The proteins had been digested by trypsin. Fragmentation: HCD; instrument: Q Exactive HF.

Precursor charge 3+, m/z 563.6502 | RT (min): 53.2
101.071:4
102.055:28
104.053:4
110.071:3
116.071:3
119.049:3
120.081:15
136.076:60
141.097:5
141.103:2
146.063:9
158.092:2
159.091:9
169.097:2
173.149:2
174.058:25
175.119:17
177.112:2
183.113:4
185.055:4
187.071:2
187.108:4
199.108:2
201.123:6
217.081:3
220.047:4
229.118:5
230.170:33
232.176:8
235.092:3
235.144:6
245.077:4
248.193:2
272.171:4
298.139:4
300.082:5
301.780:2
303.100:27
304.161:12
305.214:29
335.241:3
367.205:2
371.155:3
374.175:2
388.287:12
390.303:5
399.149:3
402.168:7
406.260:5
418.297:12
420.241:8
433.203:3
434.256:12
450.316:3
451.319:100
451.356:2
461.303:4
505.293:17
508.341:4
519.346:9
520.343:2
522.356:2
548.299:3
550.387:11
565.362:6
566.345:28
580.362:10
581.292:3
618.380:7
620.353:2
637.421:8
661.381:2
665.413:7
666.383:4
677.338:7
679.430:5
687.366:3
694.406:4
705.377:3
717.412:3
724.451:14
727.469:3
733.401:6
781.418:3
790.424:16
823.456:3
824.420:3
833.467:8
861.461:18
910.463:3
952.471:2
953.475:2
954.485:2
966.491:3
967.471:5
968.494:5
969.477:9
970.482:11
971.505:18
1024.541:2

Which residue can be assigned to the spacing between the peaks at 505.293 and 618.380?
The gap is 113.087, which matches leucine or isoleucine (L/I), residue mass 113.084.

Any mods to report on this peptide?
Yes, the peptide carries a TMTpro tag on the N-terminus and a TMTpro tag on K10.

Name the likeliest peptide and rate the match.
* [+304.2071]-EAIDGAYVDK[+304.2071] - 0.99

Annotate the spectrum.
m/z 102.055: immonium E
m/z 136.076: immonium Y
m/z 305.214: cleaved tag
m/z 406.260: a1
m/z 434.256: b1
m/z 451.319: y1
m/z 505.293: b2
m/z 566.345: y2
m/z 618.380: b3
m/z 665.413: y3
m/z 733.401: b4
m/z 790.424: b5
m/z 833.467: a6
m/z 861.461: b6

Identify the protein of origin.
Small ribosomal subunit protein uS17z (RPS11A, P16181), residues 48 to 57.

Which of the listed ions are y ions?
y1, y2 and y3.

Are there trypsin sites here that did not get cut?
No, none.

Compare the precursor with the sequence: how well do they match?
The deviation from the calculated m/z of 563.6499 is +0.6 ppm.